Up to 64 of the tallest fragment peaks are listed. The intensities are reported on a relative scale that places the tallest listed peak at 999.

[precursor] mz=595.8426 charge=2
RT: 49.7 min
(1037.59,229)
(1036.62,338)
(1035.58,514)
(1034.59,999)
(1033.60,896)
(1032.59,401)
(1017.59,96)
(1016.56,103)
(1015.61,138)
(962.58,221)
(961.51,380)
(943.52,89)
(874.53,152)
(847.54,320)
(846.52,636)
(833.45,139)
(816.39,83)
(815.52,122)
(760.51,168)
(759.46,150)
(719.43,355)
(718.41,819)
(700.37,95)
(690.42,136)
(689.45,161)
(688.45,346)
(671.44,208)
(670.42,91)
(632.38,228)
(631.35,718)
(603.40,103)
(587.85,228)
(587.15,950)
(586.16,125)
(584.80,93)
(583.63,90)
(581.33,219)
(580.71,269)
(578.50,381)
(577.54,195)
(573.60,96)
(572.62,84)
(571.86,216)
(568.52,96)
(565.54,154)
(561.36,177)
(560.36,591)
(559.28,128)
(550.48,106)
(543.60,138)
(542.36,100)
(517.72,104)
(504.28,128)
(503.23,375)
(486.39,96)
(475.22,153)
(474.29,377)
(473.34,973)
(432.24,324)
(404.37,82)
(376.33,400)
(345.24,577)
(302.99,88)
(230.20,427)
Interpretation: [TMT6plex]-DSAQSPK[TMT6plex]
Probability: 99%
Mods: a TMT 6/10/11-plex tag on the N-terminus and a TMT 6/10/11-plex tag on K7 | Chemical formula: C45[13C]8H89N11[15N]2O17 | Calculated monoisotopic mass: 1189.6708 Da | Species: Homo sapiens | Residues whose order the peaks leave open: none
Assignments:
b1: 345.24
y1: 376.33
b2: 432.24
y2: 473.34
y2 M+1: 474.29
b3: 503.23
b3 M+1: 504.28
y3-H2O: 542.36
y3: 560.36
y3 M+1: 561.36
prec-H2O 2+: 587.15
a4: 603.40
b4: 631.35
b4 M+1: 632.38
y4-H2O: 670.42
y4-NH3: 671.44
y4: 688.45
y4 M+1: 689.45
b5-H2O: 700.37
b5: 718.41
b5 M+1: 719.43
y5: 759.46
b6: 815.52
b6 M+1: 816.39
y6: 846.52
y6 M+1: 847.54

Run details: The biological material was derived from Homo sapiens. Proximity-labeling proteomics compared the interaction partners of the closely related G protein subunits Gαi1 and Gαi2 to explain why Gαi1 engages targets such as PDZ-RhoGEF more strongly. Labeled proteins were digested on bead, multiplexed with TMT 11-plex and fractionated, so each run mixes all conditions. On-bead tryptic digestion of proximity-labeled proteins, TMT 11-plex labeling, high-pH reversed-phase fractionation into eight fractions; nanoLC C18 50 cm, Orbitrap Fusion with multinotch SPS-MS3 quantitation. The protein sample was treated with trypsin for digestion. MS2 spectra: CID, acquired on Orbitrap Fusion. Fragment masses are of low resolution, good to about 0.5 m/z.